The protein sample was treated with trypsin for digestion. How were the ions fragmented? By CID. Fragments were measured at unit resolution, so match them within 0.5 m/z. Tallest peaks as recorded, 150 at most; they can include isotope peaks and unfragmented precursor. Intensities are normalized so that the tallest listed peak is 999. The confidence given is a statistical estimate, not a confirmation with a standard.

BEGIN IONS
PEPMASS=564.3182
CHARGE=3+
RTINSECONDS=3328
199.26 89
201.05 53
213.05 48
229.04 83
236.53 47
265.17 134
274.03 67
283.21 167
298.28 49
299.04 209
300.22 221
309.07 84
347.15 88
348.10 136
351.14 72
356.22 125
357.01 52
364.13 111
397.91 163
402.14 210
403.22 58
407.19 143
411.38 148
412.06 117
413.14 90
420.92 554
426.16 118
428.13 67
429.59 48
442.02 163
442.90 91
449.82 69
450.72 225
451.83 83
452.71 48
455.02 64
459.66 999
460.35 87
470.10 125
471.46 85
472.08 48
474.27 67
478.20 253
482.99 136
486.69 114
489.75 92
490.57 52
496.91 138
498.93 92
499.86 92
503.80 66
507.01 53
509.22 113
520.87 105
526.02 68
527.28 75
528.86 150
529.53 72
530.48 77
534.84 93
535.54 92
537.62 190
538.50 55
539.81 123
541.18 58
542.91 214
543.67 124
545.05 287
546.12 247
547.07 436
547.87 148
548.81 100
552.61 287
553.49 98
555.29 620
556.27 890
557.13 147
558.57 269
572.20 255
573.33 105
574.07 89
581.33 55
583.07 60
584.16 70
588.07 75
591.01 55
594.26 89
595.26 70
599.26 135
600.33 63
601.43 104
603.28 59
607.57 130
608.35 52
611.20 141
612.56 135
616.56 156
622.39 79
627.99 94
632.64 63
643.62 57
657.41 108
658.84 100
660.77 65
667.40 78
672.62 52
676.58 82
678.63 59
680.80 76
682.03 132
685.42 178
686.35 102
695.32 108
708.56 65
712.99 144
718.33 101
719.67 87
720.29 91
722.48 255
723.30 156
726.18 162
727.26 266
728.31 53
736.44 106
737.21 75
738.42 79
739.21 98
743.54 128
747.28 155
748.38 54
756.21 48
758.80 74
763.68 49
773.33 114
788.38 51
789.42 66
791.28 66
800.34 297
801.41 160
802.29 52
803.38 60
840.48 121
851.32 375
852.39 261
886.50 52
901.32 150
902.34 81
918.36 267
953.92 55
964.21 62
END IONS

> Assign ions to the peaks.
347.15 is y(3), 460.35 is y(4), 736.44 is y(6), 851.32 is y(7), 482.99 is y(8)^2, 547.07 is y(9)^2, 599.26 is b(5), 840.48 is b(7), 420.92 is b(7)^2, 542.91 is b(9)^2, 616.56 is b(10)^2, 722.48 is b(12)^2, 600.33 is b(5) M+1, 852.39 is y(7) M+1

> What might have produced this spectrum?
KQTLQQLDEFLVTK
Confidence: very high, 99%
Could also be: none

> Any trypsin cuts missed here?
The missed-cleavage count is 1, with no cut after K1.

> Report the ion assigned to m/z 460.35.
The m/z 460.35 peak is y(4), meaning the last 4 residues (LVTK), charge 1+.

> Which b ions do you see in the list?
b5, b7, b9, b10 and b12.